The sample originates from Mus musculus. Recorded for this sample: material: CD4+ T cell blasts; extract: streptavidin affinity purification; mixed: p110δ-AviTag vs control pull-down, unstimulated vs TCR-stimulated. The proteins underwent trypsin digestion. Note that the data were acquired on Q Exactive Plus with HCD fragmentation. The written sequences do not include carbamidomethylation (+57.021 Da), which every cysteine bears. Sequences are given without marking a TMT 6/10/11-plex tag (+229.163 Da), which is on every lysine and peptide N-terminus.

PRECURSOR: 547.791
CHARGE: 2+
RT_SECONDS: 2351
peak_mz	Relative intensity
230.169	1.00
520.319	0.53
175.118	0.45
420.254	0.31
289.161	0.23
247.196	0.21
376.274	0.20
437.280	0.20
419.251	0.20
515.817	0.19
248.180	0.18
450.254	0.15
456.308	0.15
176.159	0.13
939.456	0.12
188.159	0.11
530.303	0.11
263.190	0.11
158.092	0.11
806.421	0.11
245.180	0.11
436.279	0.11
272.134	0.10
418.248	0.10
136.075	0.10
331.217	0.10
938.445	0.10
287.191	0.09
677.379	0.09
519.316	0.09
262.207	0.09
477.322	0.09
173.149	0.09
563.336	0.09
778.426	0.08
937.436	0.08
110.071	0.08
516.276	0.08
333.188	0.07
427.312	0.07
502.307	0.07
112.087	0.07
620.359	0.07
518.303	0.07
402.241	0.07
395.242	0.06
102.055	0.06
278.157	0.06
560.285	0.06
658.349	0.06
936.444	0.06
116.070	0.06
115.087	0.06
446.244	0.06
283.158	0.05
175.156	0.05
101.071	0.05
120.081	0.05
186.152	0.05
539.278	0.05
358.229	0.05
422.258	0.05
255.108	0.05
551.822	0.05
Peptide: GYLGGENR [very high]
Modified residues: only the fixed ones; Monoisotopic mass: 1093.5719 Da; Backbone bonds with an ion: 7 of 7; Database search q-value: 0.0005; From protein: Histone-lysine N-methyltransferase SETD2 (Setd2, E9Q5F9); Residues: 1661-1668; Organism: Mus musculus; Observed mass: 1093.567 Da
Peak identities:
175.118 y1
289.161 y2
287.191 b1
450.254 b2
563.336 b3
620.359 b4
677.379 b5
806.421 b6
158.092 y1-NH3
272.134 y2-NH3
422.258 a2
778.426 a6
539.278 precursor-NH3²⁺
102.055 Imm-E
112.087 Imm-R-NH3
136.075 Imm-Y
230.169 whole tag